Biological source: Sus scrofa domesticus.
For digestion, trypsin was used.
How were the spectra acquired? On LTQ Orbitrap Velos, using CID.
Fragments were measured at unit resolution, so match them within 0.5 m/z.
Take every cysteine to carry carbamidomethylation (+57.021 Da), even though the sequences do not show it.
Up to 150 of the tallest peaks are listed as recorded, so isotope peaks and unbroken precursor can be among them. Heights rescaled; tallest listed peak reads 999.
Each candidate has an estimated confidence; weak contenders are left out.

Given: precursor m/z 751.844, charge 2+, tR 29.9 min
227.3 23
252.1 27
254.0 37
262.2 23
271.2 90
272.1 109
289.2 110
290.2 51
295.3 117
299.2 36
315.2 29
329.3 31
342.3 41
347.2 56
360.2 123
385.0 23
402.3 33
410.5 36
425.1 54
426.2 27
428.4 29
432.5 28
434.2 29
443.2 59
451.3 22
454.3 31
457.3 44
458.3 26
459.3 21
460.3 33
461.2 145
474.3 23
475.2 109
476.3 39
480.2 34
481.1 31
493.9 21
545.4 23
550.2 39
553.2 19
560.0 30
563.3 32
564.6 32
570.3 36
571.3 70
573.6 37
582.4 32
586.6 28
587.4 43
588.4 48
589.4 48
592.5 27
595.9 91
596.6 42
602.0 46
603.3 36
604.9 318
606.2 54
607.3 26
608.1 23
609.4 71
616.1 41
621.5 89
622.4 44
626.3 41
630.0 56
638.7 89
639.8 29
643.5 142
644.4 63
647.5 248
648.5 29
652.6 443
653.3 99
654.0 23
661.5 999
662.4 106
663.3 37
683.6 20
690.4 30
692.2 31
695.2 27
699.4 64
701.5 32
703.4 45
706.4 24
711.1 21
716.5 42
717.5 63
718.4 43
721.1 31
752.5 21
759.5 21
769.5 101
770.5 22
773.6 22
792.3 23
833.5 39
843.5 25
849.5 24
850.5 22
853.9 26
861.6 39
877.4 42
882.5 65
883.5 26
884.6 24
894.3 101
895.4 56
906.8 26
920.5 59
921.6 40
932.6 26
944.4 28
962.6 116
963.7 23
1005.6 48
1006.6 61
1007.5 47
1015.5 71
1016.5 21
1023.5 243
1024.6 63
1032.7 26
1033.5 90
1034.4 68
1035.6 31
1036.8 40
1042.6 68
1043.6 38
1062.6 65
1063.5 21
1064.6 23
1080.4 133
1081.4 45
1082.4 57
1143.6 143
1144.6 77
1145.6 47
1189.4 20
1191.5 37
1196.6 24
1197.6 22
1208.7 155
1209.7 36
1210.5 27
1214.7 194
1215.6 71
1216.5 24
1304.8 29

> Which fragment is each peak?
295.3: y2, 609.4: y5, 769.5: y6, 882.5: y7, 1042.6: y8, 1143.6: y9, 1214.7: y10, 289.2: b2, 360.2: b3, 461.2: b4, 621.5: b5, 894.3: b7, 1023.5: b8, 1080.4: b9, 1208.7: b10, 604.9: b10²⁺, 661.5: b11²⁺, 271.2: b2-H2O, 272.1: b2-NH3, 342.3: b3-H2O, 443.2: b4-H2O, 877.4: b7-NH3, 1062.6: b9-H2O, 652.6: b11-H2O²⁺, 622.4: b5 13C, 770.5: y6 13C, 883.5: y7 13C, 895.4: b7 13C, 1043.6: y8 13C, 1081.4: b9 13C, 1144.6: y9 13C, 1209.7: b10 13C, 1215.6: y10 13C

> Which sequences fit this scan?
CKATCLCEGKIY (confidence 99%)